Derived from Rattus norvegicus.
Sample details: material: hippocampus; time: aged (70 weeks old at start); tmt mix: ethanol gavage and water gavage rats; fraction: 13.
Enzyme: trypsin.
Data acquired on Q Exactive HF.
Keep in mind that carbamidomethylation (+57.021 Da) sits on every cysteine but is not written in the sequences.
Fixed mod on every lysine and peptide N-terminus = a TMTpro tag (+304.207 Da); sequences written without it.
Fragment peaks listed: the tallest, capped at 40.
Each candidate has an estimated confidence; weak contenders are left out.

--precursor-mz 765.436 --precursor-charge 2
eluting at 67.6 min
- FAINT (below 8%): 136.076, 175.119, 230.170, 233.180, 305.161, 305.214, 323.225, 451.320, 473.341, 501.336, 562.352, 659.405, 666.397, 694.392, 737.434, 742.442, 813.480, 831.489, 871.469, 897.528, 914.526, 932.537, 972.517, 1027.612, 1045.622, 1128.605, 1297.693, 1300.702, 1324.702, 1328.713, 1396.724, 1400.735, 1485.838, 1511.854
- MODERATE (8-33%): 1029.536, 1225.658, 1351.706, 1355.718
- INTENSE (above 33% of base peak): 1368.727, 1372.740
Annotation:
136.08	imm Y
175.12	y(1)+
305.16	y(2)-NH3+
305.21	intact tag
473.34	a(2)+
501.34	b(2)+
659.41	b(4)+
742.44	b(5)-H2O+
813.48	b(6)-H2O+
831.49	b(6)+
871.47	y(7)+
914.53	b(7)-H2O+
932.54	b(7)+
972.52	y(8)+
1027.61	b(8)-H2O+
1029.54	y(9)+
1045.62	b(8)+
1128.61	y(10)+
Suggested sequence: PVGTTATLYFR (confidence 99%)
Molecular formula: C65[13C]7H113N15[15N]2O19 | Calculated monoisotopic mass: 1528.8574 Da | Explained intensity: 21% | Cleavages seen: 8 of 10 | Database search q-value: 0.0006 | Protein: Very-long-chain enoyl-CoA reductase (Tecr, Q64232) | Termini: one end was not made by the enzyme | Stretches of unproven order: T5-A6, Y9-F10